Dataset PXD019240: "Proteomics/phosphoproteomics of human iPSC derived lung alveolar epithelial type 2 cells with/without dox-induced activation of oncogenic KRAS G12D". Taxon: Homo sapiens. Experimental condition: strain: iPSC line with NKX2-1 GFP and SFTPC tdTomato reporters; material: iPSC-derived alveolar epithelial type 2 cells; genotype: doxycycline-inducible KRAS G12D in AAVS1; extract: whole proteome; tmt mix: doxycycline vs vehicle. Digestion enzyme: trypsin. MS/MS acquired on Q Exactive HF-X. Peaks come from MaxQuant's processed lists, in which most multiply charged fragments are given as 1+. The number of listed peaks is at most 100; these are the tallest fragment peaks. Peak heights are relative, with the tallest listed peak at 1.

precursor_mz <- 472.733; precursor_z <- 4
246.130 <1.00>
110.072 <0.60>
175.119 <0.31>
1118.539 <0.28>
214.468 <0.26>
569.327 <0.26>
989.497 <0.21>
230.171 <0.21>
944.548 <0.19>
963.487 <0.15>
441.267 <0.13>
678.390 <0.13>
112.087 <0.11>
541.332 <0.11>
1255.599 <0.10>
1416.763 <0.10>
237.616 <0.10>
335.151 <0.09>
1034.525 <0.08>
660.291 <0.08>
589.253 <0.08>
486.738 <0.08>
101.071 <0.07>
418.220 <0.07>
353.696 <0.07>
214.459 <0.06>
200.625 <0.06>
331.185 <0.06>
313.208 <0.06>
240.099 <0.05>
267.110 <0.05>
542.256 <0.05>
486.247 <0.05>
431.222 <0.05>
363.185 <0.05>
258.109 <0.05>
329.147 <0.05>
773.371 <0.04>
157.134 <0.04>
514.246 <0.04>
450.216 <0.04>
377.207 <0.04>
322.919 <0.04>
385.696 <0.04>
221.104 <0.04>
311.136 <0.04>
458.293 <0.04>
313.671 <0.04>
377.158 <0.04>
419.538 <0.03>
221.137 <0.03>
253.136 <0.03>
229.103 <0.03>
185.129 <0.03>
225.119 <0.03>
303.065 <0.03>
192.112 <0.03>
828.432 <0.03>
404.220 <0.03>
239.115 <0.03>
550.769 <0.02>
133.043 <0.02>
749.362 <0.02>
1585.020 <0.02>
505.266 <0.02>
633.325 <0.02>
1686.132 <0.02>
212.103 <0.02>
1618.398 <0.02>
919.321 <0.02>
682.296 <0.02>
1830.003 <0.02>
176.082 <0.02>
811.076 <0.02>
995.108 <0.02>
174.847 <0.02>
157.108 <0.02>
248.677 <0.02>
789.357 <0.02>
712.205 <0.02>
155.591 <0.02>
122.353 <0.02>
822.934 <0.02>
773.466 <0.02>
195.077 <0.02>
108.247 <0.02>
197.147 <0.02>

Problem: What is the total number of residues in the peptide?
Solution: 13 residues long.

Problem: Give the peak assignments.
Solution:
mz,ion
101.071,imm Q
110.072,imm H
112.087,imm R-NH3
133.043,imm C(cam)
157.108,y1-H2O
157.134,int(AL-CO)
175.119,y1
185.129,int(AL)
230.171,tag ion
237.616,y3-NH3 2+
239.115,int(HE-CO)
240.099,int(EQ-H2O)
246.130,y3 2+
258.109,int(EQ)
267.110,int(HE)
311.136,int(EQA-H2O)
313.208,y2-H2O
329.147,int(EQA)
377.207,b1
385.696,b4 2+
431.222,y7 2+
441.267,b2-CH4SO
450.216,b5 2+
486.247,y8-H2O 2+
486.738,y8-NH3 2+
505.266,b2
514.246,b6 2+
550.769,y9-H2O 2+
569.327,b3-CH4SO
589.253,y4-NH3
633.325,b3
660.291,y5-NH3
773.371,y6-NH3
963.487,b6-CH4SO
989.497,y8
1034.525,b7-CH4SO
1118.539,y9
1255.599,y10

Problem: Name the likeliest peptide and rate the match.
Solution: [TMT6plex]-M[Oxidation]QQHEQALADC[Carbamidomethyl]RR (99%)

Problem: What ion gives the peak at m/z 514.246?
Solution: The annotation at m/z 514.246 is b6 2+, which stands for the first 6 residues (MQQHEQ), charge 2+.

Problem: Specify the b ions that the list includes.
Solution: b1, b2, b3, b4, b5 and b6.

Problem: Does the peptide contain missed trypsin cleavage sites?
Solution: The sequence shows 1: after R12.